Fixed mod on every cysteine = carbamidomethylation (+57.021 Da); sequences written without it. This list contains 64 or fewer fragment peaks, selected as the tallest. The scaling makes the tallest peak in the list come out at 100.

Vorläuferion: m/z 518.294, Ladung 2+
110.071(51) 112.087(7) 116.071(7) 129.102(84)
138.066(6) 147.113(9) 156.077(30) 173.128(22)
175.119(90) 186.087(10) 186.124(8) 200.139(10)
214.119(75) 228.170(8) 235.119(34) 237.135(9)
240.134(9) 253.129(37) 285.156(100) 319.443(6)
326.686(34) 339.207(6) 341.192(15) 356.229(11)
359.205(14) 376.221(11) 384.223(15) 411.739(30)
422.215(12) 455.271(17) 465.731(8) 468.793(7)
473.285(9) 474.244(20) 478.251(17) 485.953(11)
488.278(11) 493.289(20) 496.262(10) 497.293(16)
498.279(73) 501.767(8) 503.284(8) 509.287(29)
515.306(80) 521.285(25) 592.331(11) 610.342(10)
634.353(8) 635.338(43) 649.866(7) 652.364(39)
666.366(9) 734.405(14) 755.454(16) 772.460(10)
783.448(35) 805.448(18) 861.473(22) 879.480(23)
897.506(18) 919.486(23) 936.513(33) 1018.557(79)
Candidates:
1. VNAVHPSRR 0.99
Matched intensity: 63%; Backbone bonds with an ion: 6 of 8; Source protein: U5 small nuclear ribonucleoprotein 40 kDa protein (snrp-40.1, Q19211); Location: 126-134; Neutral mass: 1034.573 Da; Specificity: one end was not made by the enzyme; Residues the ladder does not order: P6-R8
Marked peaks: y1 = 175.119; y4 = 515.306; y5 = 652.364; y5++ = 326.686; y6++ = 376.221; y7++ = 411.739; y8 = 936.513; b2 = 214.119; b3 = 285.156; b4 = 384.223; b5 = 521.285; b8 = 861.473; y4-H2O = 497.293; y4-NH3 = 498.279; y5-H2O = 634.353; y5-NH3 = 635.338; y6-NH3 = 734.405; y7-NH3 = 805.448; y8-NH3 = 919.486; a2 = 186.124; a4 = 356.229; a5 = 493.289; parent-H2O++ = 509.287; internal-NA = 186.087; internal-HP = 235.119; internal-VH = 237.135; internal-PSR = 341.192; internal-NAVH = 422.215; internal-HPSR = 478.251; immonium H = 110.071; immonium R-NH3 = 112.087

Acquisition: The sample under study is from Caenorhabditis elegans. Sample conditions: strain: syp-4::ha(ie29); gfp::cosa-1(meIs8); genotype: HA-tagged SYP-4, GFP-tagged COSA-1; material: meiotic nuclei from germline; time: young adult (48 hours after L1); medium: peptone-enriched nematode growth medium with E. coli OP50; treatment: bait: anti-HA antibody (SYP-4::HA); extract: anti-HA immunoprecipitation, in-gel digestion. The digesting enzyme was chymotrypsin.